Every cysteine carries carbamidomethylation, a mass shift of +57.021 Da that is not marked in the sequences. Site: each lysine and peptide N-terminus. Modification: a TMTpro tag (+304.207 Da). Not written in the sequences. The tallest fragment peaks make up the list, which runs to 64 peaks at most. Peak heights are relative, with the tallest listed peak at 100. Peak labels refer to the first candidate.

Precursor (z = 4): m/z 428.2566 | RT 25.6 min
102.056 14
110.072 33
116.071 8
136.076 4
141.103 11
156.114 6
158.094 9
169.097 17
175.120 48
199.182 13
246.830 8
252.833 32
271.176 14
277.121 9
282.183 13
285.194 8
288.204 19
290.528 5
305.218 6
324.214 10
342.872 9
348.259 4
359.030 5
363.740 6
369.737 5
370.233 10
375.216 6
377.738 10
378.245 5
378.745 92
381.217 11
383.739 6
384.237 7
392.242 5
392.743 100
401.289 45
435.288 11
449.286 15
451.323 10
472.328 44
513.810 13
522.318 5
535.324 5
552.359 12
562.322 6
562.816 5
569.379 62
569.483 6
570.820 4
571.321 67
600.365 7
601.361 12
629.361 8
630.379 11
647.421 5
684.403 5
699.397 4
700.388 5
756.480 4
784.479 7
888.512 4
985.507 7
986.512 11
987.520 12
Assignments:
mz,ion
392.74,b4^2
571.32,b7^2
569.38,y5
175.12,y1
401.29,y3
472.33,y4
110.07,immonium H
288.20,y2
169.10,internal PA
449.29,b5^2
271.18,y2-NH3
102.06,immonium E
513.81,b6^2
282.18,internal PAL
552.36,y5-NH3
381.22,b7^3
141.10,internal PA-CO
324.21,b3^2
342.87,b6^3
158.09,y1-NH3
285.19,y5^2
784.48,b4
562.32,b7-H2O^2
383.74,b4-H2O^2
305.22,cleaved tag
684.40,y6
647.42,b3
756.48,a4
Best match: RVSHIEDPALIR - 99%
PTMs: only the fixed ones
Chemical formula: C69[13C]7H129N21[15N]2O21
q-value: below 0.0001
Protein match: NADH dehydrogenase [ubiquinone] 1 beta subcomplex subunit 4 (Ndufb4, Q9CQC7)
Taxon: Mus musculus
Measured neutral mass: 1708.997 Da

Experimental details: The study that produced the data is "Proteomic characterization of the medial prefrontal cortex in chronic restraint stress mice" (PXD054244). The sample was prepared from Mus musculus. Experimental condition: material: medial prefrontal cortex. Digestion was done with trypsin. Instrument = Orbitrap Fusion Lumos.